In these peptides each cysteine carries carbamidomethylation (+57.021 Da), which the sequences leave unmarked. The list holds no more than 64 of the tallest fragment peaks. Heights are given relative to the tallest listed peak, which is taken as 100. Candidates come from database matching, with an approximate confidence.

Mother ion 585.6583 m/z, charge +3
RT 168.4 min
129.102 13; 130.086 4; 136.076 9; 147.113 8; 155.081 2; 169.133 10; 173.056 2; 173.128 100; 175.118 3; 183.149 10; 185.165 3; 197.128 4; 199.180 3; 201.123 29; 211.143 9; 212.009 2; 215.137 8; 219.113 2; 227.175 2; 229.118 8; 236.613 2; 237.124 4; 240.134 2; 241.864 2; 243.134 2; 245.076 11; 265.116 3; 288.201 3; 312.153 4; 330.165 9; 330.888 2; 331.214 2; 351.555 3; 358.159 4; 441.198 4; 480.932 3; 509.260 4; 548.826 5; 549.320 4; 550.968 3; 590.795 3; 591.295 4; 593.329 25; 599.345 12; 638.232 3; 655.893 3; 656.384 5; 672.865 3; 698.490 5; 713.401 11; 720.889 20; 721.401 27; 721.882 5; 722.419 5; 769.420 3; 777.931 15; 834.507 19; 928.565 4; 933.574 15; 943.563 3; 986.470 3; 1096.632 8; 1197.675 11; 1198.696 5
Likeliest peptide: SLEDITYVLKPTFTK
Certainty: near certain
Elemental formula: C82H131N17O25
Precursor mass error: +1.6 ppm
Explained intensity: 63%
Bonds covered: 9 of 14
Source protein: Ubiquitin carboxyl-terminal hydrolase 39 (USP39, Q53GS9)
Species: Homo sapiens
Stretches of unproven order: S1-L2, L9-K10, P11-T14
Ion assignments:
| m/z | ion |
|---|---|
| 129.102 | y1-18 |
| 130.086 | y1-17 |
| 136.076 | Y immonium |
| 147.113 | y1 |
| 173.128 | a2 |
| 197.128 | int. IT-18 |
| 201.123 | b2 |
| 215.137 | int. IT |
| 229.118 | int. DI |
| 237.124 | int. TY-28 |
| 243.134 | int. LE |
| 245.076 | int. ED |
| 265.116 | int. TY |
| 312.153 | b3-18 |
| 330.165 | b3 |
| 358.159 | int. LED |
| 548.826 | y9(2+) |
| 593.329 | y5 |
| 599.345 | y10(2+) |
| 655.893 | y11(2+) |
| 713.401 | y12(2+) |
| 834.507 | y7 |
| 933.574 | y8 |
| 1096.632 | y9 |
| 1197.675 | y10 |

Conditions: organism=Homo sapiens. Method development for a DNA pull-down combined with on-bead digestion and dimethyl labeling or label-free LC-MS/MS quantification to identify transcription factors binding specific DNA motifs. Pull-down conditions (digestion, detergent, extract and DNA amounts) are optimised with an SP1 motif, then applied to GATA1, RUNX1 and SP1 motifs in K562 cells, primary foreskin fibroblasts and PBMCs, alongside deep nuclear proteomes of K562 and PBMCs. Sample details: strain: K562; treatment: none (nuclear proteome); extract: nuclear extract, FASP digest; method: label-free, SAX fractionation; fraction: SAX pH 6. Fragmentation | HCD.